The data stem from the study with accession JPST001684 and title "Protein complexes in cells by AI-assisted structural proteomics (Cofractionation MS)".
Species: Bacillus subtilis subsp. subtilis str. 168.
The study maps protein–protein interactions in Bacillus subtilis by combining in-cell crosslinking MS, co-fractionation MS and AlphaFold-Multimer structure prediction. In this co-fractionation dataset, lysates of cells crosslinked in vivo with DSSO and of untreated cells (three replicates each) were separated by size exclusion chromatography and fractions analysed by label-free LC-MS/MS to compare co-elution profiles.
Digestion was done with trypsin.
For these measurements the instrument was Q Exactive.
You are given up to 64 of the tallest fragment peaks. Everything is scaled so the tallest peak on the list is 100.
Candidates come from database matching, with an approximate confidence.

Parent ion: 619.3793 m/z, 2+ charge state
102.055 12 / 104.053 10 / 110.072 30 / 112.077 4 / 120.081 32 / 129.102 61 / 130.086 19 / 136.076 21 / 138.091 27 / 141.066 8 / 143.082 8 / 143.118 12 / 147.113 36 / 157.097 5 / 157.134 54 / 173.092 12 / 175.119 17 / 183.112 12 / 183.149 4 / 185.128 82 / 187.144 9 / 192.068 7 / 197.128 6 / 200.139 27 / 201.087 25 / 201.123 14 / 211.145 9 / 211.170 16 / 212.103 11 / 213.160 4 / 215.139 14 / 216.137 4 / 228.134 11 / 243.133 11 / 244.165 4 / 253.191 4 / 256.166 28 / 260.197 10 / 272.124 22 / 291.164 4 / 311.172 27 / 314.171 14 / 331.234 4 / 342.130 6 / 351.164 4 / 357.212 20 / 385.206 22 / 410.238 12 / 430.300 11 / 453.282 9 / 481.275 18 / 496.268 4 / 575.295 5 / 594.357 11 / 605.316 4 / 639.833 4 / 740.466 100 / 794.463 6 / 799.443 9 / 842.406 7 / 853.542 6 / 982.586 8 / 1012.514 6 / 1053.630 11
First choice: unidentified
Observed mass: 1236.744 Da